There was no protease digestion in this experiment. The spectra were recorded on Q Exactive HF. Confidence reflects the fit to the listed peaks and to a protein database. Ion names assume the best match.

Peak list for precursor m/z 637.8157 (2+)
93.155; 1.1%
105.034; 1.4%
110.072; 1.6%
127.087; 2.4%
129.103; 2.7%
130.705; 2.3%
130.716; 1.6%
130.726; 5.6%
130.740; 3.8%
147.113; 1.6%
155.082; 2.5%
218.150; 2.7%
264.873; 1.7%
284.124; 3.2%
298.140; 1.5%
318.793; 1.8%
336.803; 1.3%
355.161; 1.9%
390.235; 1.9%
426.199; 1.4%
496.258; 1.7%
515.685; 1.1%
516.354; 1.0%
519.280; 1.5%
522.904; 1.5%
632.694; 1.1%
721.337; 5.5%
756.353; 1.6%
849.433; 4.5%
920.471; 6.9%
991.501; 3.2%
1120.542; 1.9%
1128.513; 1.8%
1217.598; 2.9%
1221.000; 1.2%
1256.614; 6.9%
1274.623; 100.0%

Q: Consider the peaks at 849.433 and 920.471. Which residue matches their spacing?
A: The two peaks differ by 71.038; this matches alanine (A), residue mass 71.037.

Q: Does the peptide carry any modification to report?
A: No, there is none to report.

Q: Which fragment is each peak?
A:
127.087 → a2
129.103 → y1-H2O
147.113 → y1
155.082 → b2
218.150 → y2
284.124 → b3
298.140 → int(PEA)
355.161 → b4
390.235 → y4
426.199 → b5
496.258 → y10++
519.280 → y5
721.337 → y7
756.353 → b8
849.433 → y8
920.471 → y9
991.501 → y10
1120.542 → y11
1128.513 → b12
1217.598 → y12
1274.623 → parent

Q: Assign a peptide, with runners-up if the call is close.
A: GPEAAKSDETAAK (very strong, 99%)